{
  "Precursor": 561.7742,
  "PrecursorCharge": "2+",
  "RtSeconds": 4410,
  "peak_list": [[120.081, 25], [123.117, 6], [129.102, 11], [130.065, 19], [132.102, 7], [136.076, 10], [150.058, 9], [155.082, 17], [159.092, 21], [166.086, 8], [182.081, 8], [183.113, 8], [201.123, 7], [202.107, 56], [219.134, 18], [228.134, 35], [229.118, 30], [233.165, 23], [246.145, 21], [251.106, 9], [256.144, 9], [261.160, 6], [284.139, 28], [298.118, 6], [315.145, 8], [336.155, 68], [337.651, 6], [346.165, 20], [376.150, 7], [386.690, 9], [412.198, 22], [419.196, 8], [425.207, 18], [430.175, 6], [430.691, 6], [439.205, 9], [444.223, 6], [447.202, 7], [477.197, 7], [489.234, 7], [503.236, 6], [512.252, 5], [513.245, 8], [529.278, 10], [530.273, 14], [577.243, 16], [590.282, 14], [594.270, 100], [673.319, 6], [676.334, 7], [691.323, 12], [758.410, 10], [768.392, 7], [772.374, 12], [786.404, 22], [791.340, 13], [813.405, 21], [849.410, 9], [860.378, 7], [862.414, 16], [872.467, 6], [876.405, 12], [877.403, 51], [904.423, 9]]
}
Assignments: 246.145 y2 | 529.278 y4 | 447.202 b4 | 594.270 b5 | 691.323 b6 | 346.165 b6²⁺ | 877.403 b7 | 439.205 b7²⁺ | 503.236 b8²⁺ | 228.134 y2-H2O | 229.118 y2-NH3 | 512.252 y4-NH3 | 315.145 b3-H2O | 430.175 b4-NH3 | 530.273 b5-CH4SO | 577.243 b5-NH3 | 337.651 b6-NH3²⁺ | 813.405 b7-CH4SO | 860.378 b7-NH3 | 430.691 b7-NH3²⁺ | 849.410 a7 | 412.198 int PWQ | 120.081 imm(F) | 159.092 imm(W)
Possible identities:
- KM(+15.99)GNFPWQV 99%
PTMs: oxidation on M2; Molecular formula: C52H75N13O13S; Monoisotopic mass: 1121.5328 Da; Precursor error: +0.9 ppm; Matched intensity: 47%; Taxon: Homo sapiens
Another precursor seems to contribute: FLWKEPATM (2+, m/z 561.79): 150.058 y1 | 251.106 y2 | 261.160 b2 | 419.196 y4 | 676.334 y6 | 862.414 y7 | 872.467 b7

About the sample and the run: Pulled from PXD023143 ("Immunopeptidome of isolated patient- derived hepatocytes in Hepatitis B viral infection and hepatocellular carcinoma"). Derived from Homo sapiens. Conditions of this sample: extract: HLA-I bound peptides (immunoprecipitation). Keep in mind that nobody digested this sample with a protease before measuring it. Tandem mass spectra were obtained on Orbitrap Fusion Lumos by means of HCD fragmentation.